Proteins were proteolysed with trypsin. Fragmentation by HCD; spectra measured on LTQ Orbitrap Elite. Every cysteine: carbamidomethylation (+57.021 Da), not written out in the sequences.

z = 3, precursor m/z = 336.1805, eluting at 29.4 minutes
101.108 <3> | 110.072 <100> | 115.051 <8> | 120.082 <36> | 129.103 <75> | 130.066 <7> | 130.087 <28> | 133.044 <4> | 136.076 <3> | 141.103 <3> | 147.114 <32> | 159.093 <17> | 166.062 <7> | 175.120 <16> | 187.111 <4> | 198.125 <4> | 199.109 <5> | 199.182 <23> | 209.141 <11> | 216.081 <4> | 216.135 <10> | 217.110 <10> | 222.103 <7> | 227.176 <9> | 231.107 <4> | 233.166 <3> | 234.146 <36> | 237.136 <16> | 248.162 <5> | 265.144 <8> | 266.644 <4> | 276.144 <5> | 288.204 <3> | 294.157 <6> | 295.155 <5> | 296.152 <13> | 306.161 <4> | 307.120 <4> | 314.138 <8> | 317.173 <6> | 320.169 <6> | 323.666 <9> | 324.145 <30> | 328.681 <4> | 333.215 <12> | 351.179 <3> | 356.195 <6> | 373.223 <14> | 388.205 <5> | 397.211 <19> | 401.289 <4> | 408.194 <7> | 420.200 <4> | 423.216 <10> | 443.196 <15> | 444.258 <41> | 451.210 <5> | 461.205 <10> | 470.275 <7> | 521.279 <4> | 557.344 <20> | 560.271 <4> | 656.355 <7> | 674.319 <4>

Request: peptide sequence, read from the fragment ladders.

The precursor has m/z 336.1805 and charge 3+, which gives a neutral mass of 1005.520 Da.

We read the y series from the C-terminus, starting from water plus a proton (19.018):
y1 147.114: +128.096 = K
y2 234.146: +87.032 = S
y3 333.215: +99.069 = V
y4 470.275: +137.060 = H
y5 656.355: +186.080 = W
Step from the last y ion to MH+: 350.17 = a gap, left open

b ladder as read from the N-terminus, with a proton (1.007) as the base:
b 115.051: +114.044 = a mass that would fit N, or G + G
b 351.179: +236.128 = perhaps H + V (order unknown)
b 674.319: +323.140 = perhaps H + W (order unknown)
End of the b ladder to MH+ - H2O: 314.20 = a gap, left open

These singly charged ions give only part of the sequence: [114.044][236.128]WHVSK.

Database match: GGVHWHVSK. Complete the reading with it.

114.044: GG, 114.043 by calculation
236.128: VH, 236.127 by calculation
Calculated mass 1005.514 Da; observed 1005.520 Da.

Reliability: 0.99
Interpreted peaks:
imm(K)	101.108
imm(H)	110.072
b(2)	115.051
y(1)-H2O	129.103
y(1)-NH3	130.087
y(1)	147.114
imm(W)	159.093
y(2)-H2O	216.135
y(2)	234.146
y(6)^3+	265.144
internal GVH	294.157
y(8)^3+	317.173
y(5)-NH3^2+	320.169
y(5)^2+	328.681
y(3)	333.215
b(4)	351.179
y(6)-H2O^2+	388.205
y(6)^2+	397.211
internal VHW	423.216
internal HWH	461.205
y(4)	470.275
y(5)	656.355
b(6)	674.319